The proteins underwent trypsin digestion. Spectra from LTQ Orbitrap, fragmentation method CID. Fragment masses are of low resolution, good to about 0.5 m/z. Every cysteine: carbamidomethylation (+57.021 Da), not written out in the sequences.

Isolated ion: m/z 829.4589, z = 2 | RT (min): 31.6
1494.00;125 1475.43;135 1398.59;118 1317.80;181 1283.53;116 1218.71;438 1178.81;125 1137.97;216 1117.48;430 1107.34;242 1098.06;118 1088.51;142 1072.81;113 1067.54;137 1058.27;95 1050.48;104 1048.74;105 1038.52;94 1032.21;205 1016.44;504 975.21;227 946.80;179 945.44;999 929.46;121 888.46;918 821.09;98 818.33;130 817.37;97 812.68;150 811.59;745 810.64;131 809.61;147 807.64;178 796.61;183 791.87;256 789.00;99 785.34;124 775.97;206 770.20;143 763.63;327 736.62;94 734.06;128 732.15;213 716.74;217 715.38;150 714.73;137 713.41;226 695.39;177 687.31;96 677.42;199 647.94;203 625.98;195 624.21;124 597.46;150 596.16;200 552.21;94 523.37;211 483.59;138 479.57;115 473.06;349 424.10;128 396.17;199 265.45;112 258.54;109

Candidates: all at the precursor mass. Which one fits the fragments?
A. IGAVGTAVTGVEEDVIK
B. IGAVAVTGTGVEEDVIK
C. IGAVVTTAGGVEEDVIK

IGAVVTTAGGVEEDVIK (C). Matched b and y ions: 6 for A, 7 for B and 11 for C.

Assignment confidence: 99%
What each peak is: y9+ = 945.44 | y8+ = 888.46 | y10+ = 1016.44 | y12+ = 1218.71 | y11+ = 1117.48 | y9++ = 473.06 | b8+ = 713.41 | y6+ = 732.15 | b6-H2O+ = 523.37 | y13+ = 1317.80 | b8-H2O+ = 695.39 | y6-NH3+ = 715.38 | b7-H2O+ = 624.21 | b15+ = 1398.59